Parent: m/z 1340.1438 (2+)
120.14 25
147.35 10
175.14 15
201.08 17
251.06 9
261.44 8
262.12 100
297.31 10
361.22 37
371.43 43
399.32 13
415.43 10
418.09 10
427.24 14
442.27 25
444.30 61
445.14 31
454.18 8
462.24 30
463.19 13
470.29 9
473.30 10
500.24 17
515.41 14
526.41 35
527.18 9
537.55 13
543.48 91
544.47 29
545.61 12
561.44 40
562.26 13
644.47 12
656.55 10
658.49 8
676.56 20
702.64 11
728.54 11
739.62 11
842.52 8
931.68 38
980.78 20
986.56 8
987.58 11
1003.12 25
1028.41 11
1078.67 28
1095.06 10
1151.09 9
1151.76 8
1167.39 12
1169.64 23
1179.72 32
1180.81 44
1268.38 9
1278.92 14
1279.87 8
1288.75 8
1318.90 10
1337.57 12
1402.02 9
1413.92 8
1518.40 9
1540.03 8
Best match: FNVTVDPDGDDLLVTFDDGTTAPVR
Confidence: almost certain
Monoisotopic mass: 2678.2712 Da
Explained intensity: 55%
Backbone bonds with an ion: 15 of 24
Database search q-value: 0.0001
Neutral mass: 2678.273 Da
Order not fixed by the main ion series: F1-N2, P7-L12, D17-G19, P23-V24
Ions assigned:
  175.14 y1
  262.12 b2
  361.22 b3
  371.43 y3
  442.27 y4
  444.30 b4-H2O
  462.24 b4
  463.19 b4 iso1
  526.41 y5-NH3
  543.48 y5
  561.44 b5
  562.26 b5 iso1
  644.47 y6
  658.49 b6-H2O
  676.56 b6
  931.68 y9
  1078.67 y10
  1179.72 y11
  1278.92 y12
  1279.87 y12 iso1
  1288.75 b12
  1402.02 b13

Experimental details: The material is from Methylorubrum extorquens PA1. Recorded for this sample: strain: PA1; material: bacterial cells. Proteolytic enzyme: trypsin. Instrument: Orbitrap Fusion (fragmentation by HCD). Fragment m/z values are accurate only to about 0.5.